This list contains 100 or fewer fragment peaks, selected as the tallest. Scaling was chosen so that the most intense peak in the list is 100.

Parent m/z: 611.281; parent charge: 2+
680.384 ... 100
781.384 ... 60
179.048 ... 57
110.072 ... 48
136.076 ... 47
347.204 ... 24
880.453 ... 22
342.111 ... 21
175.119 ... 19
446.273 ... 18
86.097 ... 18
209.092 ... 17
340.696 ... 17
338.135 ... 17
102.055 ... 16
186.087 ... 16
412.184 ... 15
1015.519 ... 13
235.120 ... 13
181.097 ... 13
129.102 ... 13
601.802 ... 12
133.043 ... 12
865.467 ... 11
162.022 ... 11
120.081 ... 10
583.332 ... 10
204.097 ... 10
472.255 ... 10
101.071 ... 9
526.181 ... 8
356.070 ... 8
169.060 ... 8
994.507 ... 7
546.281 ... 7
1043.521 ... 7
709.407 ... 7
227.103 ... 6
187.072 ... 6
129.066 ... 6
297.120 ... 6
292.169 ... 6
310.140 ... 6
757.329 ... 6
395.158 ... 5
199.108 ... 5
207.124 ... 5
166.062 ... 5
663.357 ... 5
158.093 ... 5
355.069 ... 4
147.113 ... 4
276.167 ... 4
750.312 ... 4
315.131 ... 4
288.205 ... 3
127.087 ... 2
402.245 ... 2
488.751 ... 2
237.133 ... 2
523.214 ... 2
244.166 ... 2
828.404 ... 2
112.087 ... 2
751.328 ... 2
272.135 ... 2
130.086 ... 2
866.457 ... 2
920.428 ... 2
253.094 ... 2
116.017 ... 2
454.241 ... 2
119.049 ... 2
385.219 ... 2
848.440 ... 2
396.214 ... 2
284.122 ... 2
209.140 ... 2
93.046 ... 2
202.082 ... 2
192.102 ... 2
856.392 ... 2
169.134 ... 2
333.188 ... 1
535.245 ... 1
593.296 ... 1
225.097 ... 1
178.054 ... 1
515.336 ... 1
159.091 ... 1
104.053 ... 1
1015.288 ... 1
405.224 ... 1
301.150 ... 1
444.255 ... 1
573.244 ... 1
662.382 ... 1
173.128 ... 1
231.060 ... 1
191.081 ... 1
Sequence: RDISPPDVYC(+57.02)
How sure: secure, 99%
Mods: carbamidomethylation on C10 | Molecular formula: C52H80N14O18S | Matched intensity: 32% | Order taken from the database: R1-D2, P5-D7
Ion assignments:
immonium L/I	86.10
immonium R-NH3	112.09
immonium C(cam)	133.04
immonium Y	136.08
y1	179.05
b2	272.14
int(PPD)	310.14
y2	342.11
b3	385.22
a4	444.26
b4-H2O	454.24
b4	472.26
y6	750.31
b7	781.38
b8	880.45
a9	1015.52
b9	1043.52

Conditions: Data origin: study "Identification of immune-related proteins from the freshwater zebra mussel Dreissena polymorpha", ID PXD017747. Sample: Dreissena polymorpha. The protease used was trypsin. The peptides were measured on Q Exactive HF.